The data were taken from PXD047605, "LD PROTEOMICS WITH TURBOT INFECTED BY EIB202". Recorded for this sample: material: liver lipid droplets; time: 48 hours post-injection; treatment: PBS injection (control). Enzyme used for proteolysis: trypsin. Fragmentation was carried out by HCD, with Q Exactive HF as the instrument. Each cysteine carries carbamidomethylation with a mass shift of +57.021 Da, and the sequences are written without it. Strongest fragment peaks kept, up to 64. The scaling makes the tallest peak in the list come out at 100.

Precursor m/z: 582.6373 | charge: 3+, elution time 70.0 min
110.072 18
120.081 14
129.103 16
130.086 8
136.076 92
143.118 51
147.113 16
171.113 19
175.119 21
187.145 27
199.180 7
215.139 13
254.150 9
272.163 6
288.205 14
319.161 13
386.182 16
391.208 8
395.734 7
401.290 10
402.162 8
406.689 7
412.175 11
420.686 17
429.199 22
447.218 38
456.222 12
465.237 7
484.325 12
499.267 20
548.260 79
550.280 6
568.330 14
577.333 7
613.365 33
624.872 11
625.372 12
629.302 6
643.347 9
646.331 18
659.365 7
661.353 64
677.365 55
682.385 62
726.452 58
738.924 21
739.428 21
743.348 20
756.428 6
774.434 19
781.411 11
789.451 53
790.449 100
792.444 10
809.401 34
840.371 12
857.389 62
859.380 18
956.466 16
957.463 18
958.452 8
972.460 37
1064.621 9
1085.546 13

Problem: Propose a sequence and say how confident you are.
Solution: TFHIFYYLLTGAGDK
Estimated confidence: 0.99

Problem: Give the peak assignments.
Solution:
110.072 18 imm. H
120.081 14 imm. F
129.103 16 y1-H2O
130.086 8 y1-NH3
136.076 92 imm. Y
143.118 51 ?
147.113 16 y1
171.113 19 ?
175.119 21 ?
187.145 27 ?
199.180 7 ?
215.139 13 ?
254.150 9 int LTG-H2O
272.163 6 int LTG
288.205 14 ?
319.161 13 y3
386.182 16 b3
391.208 8 ?
395.734 7 ?
401.290 10 ?
402.162 8 ?
406.689 7 ?
412.175 11 ?
420.686 17 ?
429.199 22 ?
447.218 38 y5
456.222 12 ?
465.237 7 ?
484.325 12 ?
499.267 20 b4
548.260 79 y6
550.280 6 ?
568.330 14 ?
577.333 7 ?
613.365 33 ?
624.872 11 ?
625.372 12 ?
629.302 6 ?
643.347 9 y7-H2O
646.331 18 b5
659.365 7 ?
661.353 64 y7
677.365 55 ?
682.385 62 ?
726.452 58 ?
738.924 21 ?
739.428 21 ?
743.348 20 ?
756.428 6 y8-H2O
774.434 19 y8
781.411 11 ?
789.451 53 ?
790.449 100 ?
792.444 10 ?
809.401 34 b6
840.371 12 ?
857.389 62 ?
859.380 18 ?
956.466 16 ?
957.463 18 ?
958.452 8 ?
972.460 37 b7
1064.621 9 ?
1085.546 13 b8

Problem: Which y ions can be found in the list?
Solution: y1, y3, y5, y6, y7 and y8.